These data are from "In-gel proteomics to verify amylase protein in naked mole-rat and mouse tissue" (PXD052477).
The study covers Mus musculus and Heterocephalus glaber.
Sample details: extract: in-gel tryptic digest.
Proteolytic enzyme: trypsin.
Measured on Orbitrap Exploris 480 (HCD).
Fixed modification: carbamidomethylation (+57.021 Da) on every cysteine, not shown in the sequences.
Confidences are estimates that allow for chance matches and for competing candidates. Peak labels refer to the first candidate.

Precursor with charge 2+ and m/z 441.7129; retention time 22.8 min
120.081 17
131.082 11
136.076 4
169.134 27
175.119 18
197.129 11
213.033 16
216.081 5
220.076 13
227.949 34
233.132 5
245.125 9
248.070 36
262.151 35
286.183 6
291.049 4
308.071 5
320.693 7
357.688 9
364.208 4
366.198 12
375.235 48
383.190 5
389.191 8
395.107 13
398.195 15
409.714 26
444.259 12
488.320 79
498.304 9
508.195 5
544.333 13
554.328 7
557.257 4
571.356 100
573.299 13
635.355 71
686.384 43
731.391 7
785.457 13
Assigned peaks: 175.119 y1 +R; 262.151 y2 +S; 375.235 y3 +L; 488.320 y4 +L; 635.355 y5 +M[+15.9949]; 398.195 y6^2+ +C; 248.070 b2 +SC; 395.107 b3 +M[+15.9949]; 508.195 b4 +L; 245.125 y2-NH3; 571.356 y5-CH4SO; 731.391 y6-CH4SO; 366.198 y6-CH4SO^2+; 389.191 y6-H2O^2+; 220.076 a2; 409.714 precursor-CH4SO^2+; 308.071 CM[+15.9949] internal
Ranked matches:
1. SCM[+15.9949]LLSR (confidence 0.99)
Mods: oxidation on M3 | Elemental formula: C34H63N11O12S2 | Theoretical neutral mass: 881.4099 Da | Share of listed intensity explained: 64% | Backbone bonds with an ion: 6 of 6 | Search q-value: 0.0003 | Order not fixed by the main ion series: none